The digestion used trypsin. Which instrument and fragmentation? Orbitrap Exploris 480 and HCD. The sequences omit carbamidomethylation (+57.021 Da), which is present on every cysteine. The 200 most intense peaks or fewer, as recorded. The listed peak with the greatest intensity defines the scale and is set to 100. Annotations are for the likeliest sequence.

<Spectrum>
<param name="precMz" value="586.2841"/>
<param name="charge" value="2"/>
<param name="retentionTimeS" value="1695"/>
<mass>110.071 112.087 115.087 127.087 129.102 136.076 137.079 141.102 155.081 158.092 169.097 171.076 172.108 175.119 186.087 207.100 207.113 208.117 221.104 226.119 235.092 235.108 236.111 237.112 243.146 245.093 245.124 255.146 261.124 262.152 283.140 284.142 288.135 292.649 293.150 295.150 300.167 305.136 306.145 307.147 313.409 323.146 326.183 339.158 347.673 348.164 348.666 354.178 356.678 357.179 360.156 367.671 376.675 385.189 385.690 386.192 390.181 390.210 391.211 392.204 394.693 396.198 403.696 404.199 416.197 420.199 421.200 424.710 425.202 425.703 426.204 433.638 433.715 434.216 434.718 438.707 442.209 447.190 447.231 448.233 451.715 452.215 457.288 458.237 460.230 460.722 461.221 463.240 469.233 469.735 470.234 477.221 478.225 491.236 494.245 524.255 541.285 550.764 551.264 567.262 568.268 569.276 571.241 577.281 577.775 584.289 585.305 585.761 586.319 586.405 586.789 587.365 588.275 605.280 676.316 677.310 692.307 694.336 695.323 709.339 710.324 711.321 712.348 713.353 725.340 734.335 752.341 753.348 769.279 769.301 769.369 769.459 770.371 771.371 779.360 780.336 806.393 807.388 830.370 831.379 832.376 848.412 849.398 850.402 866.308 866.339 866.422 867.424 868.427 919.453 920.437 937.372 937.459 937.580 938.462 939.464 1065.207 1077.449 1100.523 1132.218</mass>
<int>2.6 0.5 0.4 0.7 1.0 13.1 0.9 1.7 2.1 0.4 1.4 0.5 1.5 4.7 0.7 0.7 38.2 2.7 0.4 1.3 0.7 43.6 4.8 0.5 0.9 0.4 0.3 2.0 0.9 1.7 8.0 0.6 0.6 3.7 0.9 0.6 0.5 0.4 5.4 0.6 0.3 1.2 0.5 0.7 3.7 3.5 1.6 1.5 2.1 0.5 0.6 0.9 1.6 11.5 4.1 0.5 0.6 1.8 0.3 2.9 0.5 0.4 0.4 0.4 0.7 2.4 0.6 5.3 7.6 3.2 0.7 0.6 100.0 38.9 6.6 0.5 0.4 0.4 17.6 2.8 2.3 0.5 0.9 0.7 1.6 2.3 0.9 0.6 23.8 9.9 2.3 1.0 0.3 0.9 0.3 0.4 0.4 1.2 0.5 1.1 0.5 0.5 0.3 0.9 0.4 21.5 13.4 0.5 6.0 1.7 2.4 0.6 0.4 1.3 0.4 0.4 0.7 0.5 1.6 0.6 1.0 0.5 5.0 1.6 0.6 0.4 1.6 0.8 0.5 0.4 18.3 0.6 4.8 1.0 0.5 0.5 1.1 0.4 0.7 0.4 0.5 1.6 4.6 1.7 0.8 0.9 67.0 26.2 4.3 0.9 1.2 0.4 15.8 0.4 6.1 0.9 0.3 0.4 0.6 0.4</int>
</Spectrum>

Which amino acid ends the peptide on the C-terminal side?
Arginine, symbol R.

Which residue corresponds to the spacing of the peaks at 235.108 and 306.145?
That is a gap of 71.037, so it matches alanine (A) (residue mass 71.037).

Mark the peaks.
* 110.071 = Imm-H
* 112.087 = Imm-R-NH3
* 127.087 = int(PG-CO)
* 136.076 = Imm-Y
* 137.079 = Imm-Y isotope
* 141.102 = int(AP-CO)
* 155.081 = int(PG)
* 158.092 = y1-NH3+
* 169.097 = int(AP)
* 175.119 = y1+
* 186.087 = int(GQ)
* 207.113 = a2+
* 208.117 = a2+ isotope
* 226.119 = int(APG)
* 235.108 = b2+
* 236.111 = b2+ isotope
* 245.124 = y2-NH3+
* 262.152 = y2+
* 283.140 = int(PGQ)
* 284.142 = int(PGQ) isotope
* 288.135 = b3-H2O+
* 292.649 = y5++
* 293.150 = y5++ isotope
* 306.145 = b3+
* 307.147 = b3+ isotope
* 323.146 = int(GQH)
* 347.673 = y6-H2O++
* 348.164 = y6-NH3++
* 348.666 = y6-NH3++ isotope
* 354.178 = int(APGQ)
* 356.678 = y6++
* 357.179 = y6++ isotope
* 376.675 = y7-NH3++
* 385.189 = y7++
* 385.690 = y7++ isotope
* 386.192 = y7++ 2nd isotope
* 390.210 = y3+
* 391.211 = y3+ isotope
* 420.199 = int(PGQH)
* 421.200 = int(PGQH) isotope
* 424.710 = y8-H2O++
* 425.202 = y8-NH3++
* 425.703 = y8-NH3++ isotope
* 426.204 = y8-NH3++ 2nd isotope
* 433.715 = y8++
* 434.216 = y8++ isotope
* 434.718 = y8++ 2nd isotope
* 442.209 = b5-H2O+
* 447.231 = y4+
* 448.233 = y4+ isotope
* 460.230 = y9-H2O++
* 460.722 = y9-NH3++
* 461.221 = y9-NH3++ isotope
* 469.233 = y9++
* 469.735 = y9++ isotope
* 470.234 = y9++ 2nd isotope
* 477.221 = int(PGQHG)
* 478.225 = int(PGQHG) isotope
* 550.764 = y10++
* 551.264 = y10++ isotope
* 567.262 = y5-NH3+
* 568.268 = y5-NH3+ isotope
* 577.281 = precursor-H2O++
* 577.775 = precursor-NH3++
* 584.289 = y5+
* 588.275 = b6+
* 605.280 = int(PGQHGQ)
* 694.336 = y6-H2O+
* 695.323 = y6-NH3+
* 712.348 = y6+
* 713.353 = y6+ isotope
* 725.340 = b7+
* 752.341 = y7-NH3+
* 753.348 = y7-NH3+ isotope
* 769.369 = y7+
* 770.371 = y7+ isotope
* 771.371 = y7+ 2nd isotope
* 848.412 = y8-H2O+
* 849.398 = y8-NH3+
* 850.402 = y8-NH3+ isotope
* 866.422 = y8+
* 867.424 = y8+ isotope
* 868.427 = y8+ 2nd isotope
* 919.453 = y9-H2O+
* 920.437 = y9-NH3+
* 937.459 = y9+
* 938.462 = y9+ isotope
* 939.464 = y9+ 2nd isotope
* 1100.523 = y10+

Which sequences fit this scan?
1. AYAPGQHGQSR [0.99]